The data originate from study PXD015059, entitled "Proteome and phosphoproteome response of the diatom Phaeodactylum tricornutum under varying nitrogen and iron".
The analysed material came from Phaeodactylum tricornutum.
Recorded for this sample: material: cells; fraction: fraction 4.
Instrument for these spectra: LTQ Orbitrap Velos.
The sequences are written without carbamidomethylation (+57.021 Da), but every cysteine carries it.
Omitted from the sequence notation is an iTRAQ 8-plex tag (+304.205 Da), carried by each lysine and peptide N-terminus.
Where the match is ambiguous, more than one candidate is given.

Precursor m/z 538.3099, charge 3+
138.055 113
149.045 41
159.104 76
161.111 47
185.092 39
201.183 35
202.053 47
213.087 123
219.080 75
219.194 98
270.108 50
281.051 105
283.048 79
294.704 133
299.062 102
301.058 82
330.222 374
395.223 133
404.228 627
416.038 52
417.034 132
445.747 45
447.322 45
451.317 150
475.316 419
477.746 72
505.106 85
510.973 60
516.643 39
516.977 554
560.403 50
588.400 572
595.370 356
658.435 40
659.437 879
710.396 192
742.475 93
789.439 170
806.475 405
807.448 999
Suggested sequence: GLIAM[+15.9949]PDGSK, probability 0.99
Explained intensity: 78%
Measured neutral mass: 1611.908 Da
Order not fixed by the main ion series: G1-L2, G8-S9
Annotated peaks:
- PD-28 internal, 185.092
- PD internal, 213.087
- AM[+15.9949] internal, 219.080
- PDG internal, 270.108
- y5-18^2, 395.223
- y5^2, 404.228
- y6-64^2, 445.747
- a2, 447.322
- y1, 451.317
- b2, 475.316
- y6^2, 477.746
- precursor-64^3, 516.977
- a3, 560.403
- b3, 588.400
- y3, 595.370
- b4, 659.437
- y4, 710.396
- b5-64, 742.475
- y5-18, 789.439
- b5, 806.475
- y5, 807.448